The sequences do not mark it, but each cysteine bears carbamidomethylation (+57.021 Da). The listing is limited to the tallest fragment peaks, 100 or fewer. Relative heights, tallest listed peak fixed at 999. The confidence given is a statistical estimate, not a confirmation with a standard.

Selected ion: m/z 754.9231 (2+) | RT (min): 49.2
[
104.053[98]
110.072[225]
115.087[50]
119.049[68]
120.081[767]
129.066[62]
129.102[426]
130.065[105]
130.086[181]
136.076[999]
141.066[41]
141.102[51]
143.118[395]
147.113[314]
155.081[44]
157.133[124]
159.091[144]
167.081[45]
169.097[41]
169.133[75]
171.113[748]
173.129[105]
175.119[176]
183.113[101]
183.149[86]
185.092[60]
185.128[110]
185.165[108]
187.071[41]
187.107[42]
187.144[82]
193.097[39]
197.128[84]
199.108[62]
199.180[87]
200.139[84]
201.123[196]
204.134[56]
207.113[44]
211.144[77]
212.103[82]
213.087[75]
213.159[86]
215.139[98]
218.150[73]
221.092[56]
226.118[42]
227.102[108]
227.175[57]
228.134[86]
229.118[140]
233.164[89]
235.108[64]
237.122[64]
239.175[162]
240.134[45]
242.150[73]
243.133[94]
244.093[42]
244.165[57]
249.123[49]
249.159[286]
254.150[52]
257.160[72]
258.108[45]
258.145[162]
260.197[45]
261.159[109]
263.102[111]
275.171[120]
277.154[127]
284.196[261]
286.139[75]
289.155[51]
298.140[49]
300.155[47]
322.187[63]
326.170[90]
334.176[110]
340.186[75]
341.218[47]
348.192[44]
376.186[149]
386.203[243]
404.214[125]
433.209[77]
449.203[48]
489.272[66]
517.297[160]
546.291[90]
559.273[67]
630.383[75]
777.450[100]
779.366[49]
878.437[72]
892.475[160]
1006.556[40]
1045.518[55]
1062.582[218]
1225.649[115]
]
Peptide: VALYGIDFLIQEK
Probability correct: 0.85
Next best: VALYGIDFLIEQK 0.10
The order of two neighbouring residues is in doubt.
Modifications: none
Molecular formula: C72H113N15O20
Theoretical neutral mass: 1507.8286 Da
Explained intensity: 63%
Backbone bonds with an ion: 9 of 12
Observed mass: 1507.832 Da
Interpreted peaks (first sequence):
| m/z | ion |
|---|---|
| 120.081 | immonium F |
| 129.102 | y1-H2O |
| 130.086 | y1-NH3 |
| 136.076 | immonium Y |
| 143.118 | a2 |
| 147.113 | y1 |
| 157.133 | AL-CO internal |
| 171.113 | b2 |
| 185.128 | AL internal |
| 193.097 | YG-CO internal |
| 199.180 | LI-CO internal |
| 201.123 | ID-CO internal |
| 221.092 | YG internal |
| 227.175 | LI internal |
| 229.118 | ID internal |
| 233.164 | FL-CO internal |
| 235.108 | DF-CO internal |
| 242.150 | IQ internal |
| 249.159 | LY-CO internal |
| 258.108 | QE internal |
| 258.145 | y2-H2O |
| 261.159 | FL internal |
| 263.102 | DF internal |
| 277.154 | LY internal |
| 284.196 | b3 |
| 286.139 | GID internal |
| 334.176 | LYG internal |
| 348.192 | ALY internal |
| 376.186 | IDF internal |
| 386.203 | y3-H2O |
| 404.214 | y3 |
| 433.209 | GIDF internal |
| 449.203 | YGID internal |
| 489.272 | IDFL internal |
| 517.297 | y4 |
| 630.383 | y5 |
| 777.450 | y6 |
| 892.475 | y7 |
| 1062.582 | y9 |
| 1225.649 | y10 |

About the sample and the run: The digest was prepared with trypsin. Run on Q Exactive, fragmented with HCD.